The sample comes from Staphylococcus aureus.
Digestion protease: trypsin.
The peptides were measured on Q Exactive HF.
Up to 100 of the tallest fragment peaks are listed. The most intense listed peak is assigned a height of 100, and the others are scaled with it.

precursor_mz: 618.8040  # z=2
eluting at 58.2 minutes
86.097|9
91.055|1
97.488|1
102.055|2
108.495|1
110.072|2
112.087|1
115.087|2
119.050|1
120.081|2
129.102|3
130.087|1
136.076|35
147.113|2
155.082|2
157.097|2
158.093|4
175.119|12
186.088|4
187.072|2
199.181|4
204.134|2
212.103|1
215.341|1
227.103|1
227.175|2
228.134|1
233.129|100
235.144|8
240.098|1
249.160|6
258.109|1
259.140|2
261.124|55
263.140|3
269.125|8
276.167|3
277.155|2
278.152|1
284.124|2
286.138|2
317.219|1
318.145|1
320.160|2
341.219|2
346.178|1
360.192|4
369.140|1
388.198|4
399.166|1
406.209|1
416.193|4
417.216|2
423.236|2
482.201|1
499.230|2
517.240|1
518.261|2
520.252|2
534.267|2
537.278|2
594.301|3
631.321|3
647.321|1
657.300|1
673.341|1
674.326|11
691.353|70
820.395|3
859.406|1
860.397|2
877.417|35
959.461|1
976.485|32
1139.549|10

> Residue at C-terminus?
It is arginine (R).

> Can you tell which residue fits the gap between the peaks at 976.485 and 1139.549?
The match is tyrosine (Y): gap 163.064, residue mass 163.063.

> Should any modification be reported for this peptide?
Modifications to report: none.

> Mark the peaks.
m/z 175.119: y1
m/z 276.167: y2
m/z 423.236: y3
m/z 537.278: y4
m/z 594.301: y5
m/z 691.353: y6
m/z 346.178: y6^2
m/z 820.395: y7
m/z 877.417: y8
m/z 976.485: y9
m/z 1139.549: y10
m/z 261.124: b2
m/z 360.192: b3
m/z 417.216: b4
m/z 158.093: y1-NH3
m/z 259.140: y2-NH3
m/z 406.209: y3-NH3
m/z 520.252: y4-NH3
m/z 673.341: y6-H2O
m/z 674.326: y6-NH3
m/z 859.406: y8-H2O
m/z 860.397: y8-NH3
m/z 959.461: y9-NH3
m/z 233.129: a2
m/z 129.102: internal VG-CO
m/z 155.082: internal PG
m/z 157.097: internal VG
m/z 187.072: internal GE
m/z 227.103: internal EP
m/z 235.144: internal YV-CO
m/z 263.140: internal YV
m/z 269.125: internal PGN
m/z 284.124: internal GEP
m/z 286.138: internal VGE
m/z 320.160: internal YVG
m/z 416.193: internal PGNF
m/z 517.240: internal PGNFT
m/z 102.055: E immonium
m/z 112.087: R-NH3 immonium
m/z 120.081: F immonium
m/z 136.076: Y immonium

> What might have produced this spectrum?
1. PYVGEPGNFTR, near certain, 99%

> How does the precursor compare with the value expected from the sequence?
The theoretical value, m/z 618.8040, yields a relative error of 0.0 ppm.

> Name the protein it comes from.
Phosphopentomutase (deoB, P63925), residues 198 to 208.

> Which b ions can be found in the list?
b2, b3 and b4.

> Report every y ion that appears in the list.
y1, y2, y3, y4, y5, y6, y7, y8, y9 and y10.